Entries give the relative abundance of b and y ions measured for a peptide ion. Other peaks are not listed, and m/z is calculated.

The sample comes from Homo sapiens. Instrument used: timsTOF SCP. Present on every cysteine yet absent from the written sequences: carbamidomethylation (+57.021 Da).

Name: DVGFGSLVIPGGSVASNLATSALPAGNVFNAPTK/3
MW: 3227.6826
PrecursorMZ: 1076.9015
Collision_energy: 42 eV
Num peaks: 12
345.213 79 y3
476.214 100 b5
558.296 93 y11++
563.246 20 b6
614.838 31 y12++
676.330 52 b7
775.398 72 b8
836.457 61 y17++
888.483 55 b9
890.473 52 y8
947.495 55 y9
1115.584 26 y11

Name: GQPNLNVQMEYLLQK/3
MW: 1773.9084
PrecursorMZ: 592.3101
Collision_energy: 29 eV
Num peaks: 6
388.255 100 y3
624.310 55 b6
723.378 56 b7
851.437 88 b8
924.486 43 y7
1052.545 61 y8

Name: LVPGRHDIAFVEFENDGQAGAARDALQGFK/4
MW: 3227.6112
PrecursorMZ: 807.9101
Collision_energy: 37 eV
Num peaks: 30
351.203 77 y3
444.756 70 b8++
467.759 53 y8++
479.261 18 y4
480.275 46 b9++
503.277 80 y9++
523.335 52 b5
553.809 79 b10++
603.343 45 b11++
660.394 34 b6
666.855 62 y13++
667.864 41 b12++
695.365 64 y14++
741.399 100 b13++
752.879 53 y15++
778.409 47 y7
805.920 74 b14++
809.900 68 y16++
862.941 41 b15++
874.422 27 y17++
888.505 45 b8
947.956 69 y18++
948.966 13 b17++
959.542 21 b9
1012.477 53 y19++
1012.995 38 b18++
1135.545 70 y21++
1171.064 53 y22++
1205.679 17 b11
1334.722 60 b12

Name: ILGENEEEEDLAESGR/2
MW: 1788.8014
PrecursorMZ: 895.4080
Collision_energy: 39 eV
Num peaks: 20
232.140 55 y2
284.197 63 b3
319.172 38 y3
413.239 86 b4
448.215 68 y4
519.252 58 y5
527.282 41 b5
632.336 79 y6
656.325 45 b6
747.363 54 y7
785.368 40 b7
876.406 49 y8
914.410 76 b8
1005.448 100 y9
1043.453 16 b9
1134.491 52 y10
1158.480 22 b10
1263.534 15 y11
1271.564 13 b11
1342.601 16 b12

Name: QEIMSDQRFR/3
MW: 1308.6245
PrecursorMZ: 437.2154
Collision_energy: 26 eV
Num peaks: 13
303.677 64 y4++
322.187 31 y2
361.191 53 y5++
371.193 32 b3
404.707 45 y6++
470.227 86 y7++
478.288 20 y3
526.769 100 y8++
568.264 40 b9++
591.290 65 y9++
606.347 22 y4
808.406 26 y6
939.447 33 y7

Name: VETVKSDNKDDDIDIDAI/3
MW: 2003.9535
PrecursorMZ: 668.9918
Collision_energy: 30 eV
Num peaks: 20
229.118 85 b2
318.166 97 y3
330.166 53 b3
429.234 70 b4
431.250 84 y4
501.267 90 b9++
557.329 40 b5
558.780 54 b10++
616.294 45 b11++
644.361 28 b6
673.807 72 b12++
730.349 61 b13++
759.388 27 b7
787.863 100 b14++
788.870 72 y14++
844.405 70 b15++
873.431 61 b8
888.929 98 y16++
901.918 82 b16++
937.437 69 b17++

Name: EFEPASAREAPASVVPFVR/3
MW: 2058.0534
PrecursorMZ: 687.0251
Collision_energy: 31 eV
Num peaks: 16
259.658 92 y4++
274.187 55 y2
406.161 45 b3
421.256 52 y3
486.287 79 y9++
518.309 100 y4
521.806 68 y10++
544.754 66 b10++
617.377 84 y5
661.283 49 b6
699.896 54 y13++
716.445 34 y6
803.477 66 y7
827.457 74 y16++
874.515 51 y8
891.979 73 y17++

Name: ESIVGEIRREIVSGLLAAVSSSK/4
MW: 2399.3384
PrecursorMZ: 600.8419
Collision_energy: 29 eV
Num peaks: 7
507.277 61 y5
578.314 40 y6
649.352 66 y7
762.436 40 y8
763.420 100 b14++
819.962 100 b15++
912.023 70 b17++

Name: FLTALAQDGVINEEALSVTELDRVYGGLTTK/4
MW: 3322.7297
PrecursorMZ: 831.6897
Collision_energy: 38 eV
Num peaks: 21
248.160 8 y2
362.207 12 b3
433.245 74 b4
519.314 95 y5
546.329 72 b5
617.366 91 b6
676.364 85 y12++
726.888 24 y13++
739.398 29 y7
745.424 60 b7
776.422 97 y14++
819.938 57 y15++
860.451 46 b8
876.481 77 y16++
911.999 82 y17++
917.473 100 b9
976.520 47 y18++
1016.541 83 b10
1041.042 71 y19++
1098.063 82 y20++
1452.769 54 y13